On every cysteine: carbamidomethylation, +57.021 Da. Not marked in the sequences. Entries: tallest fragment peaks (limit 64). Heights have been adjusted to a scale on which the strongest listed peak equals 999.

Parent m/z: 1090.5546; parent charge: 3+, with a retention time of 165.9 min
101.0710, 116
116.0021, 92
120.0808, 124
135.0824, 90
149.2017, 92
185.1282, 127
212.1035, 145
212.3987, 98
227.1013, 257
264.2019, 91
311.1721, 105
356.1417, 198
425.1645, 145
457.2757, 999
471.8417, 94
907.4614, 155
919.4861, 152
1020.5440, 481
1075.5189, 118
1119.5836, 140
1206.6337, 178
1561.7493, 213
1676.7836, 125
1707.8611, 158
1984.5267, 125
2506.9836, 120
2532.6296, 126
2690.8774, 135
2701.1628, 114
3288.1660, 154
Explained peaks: 101.0710 immonium Q, 120.0808 immonium F, 185.1282 b2, 212.1035 int NP, 227.1013 int PE, 311.1721 int VPN, 356.1417 int PEE, 457.2757 y4, 907.4614 b8, 919.4861 y8, 1020.5440 y9, 1075.5189 b19^2, 1119.5836 y10, 1206.6337 y11, 1561.7493 y14, 1707.8611 b15
Potential peptides:
* AIQTGWLHPSINQFNPEESVTFDTVPNVK isolated at M+1, probability 90%
Chemical formula: C148H222N38O46
Calculated monoisotopic mass: 3267.6200 Da
Bond coverage: 8 of 28
Measured neutral mass: 3268.642 Da (M+1 peak)

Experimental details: The sample originates from Physcomitrium patens. Sample details: material: protonema; treatment: high light; time: 1 h; mixed genotypes: wild type background (plastid roGFP2 sensor line) and gr1 knockout. The proteins were cleaved with trypsin. MS/MS on Q Exactive, fragmentation by HCD.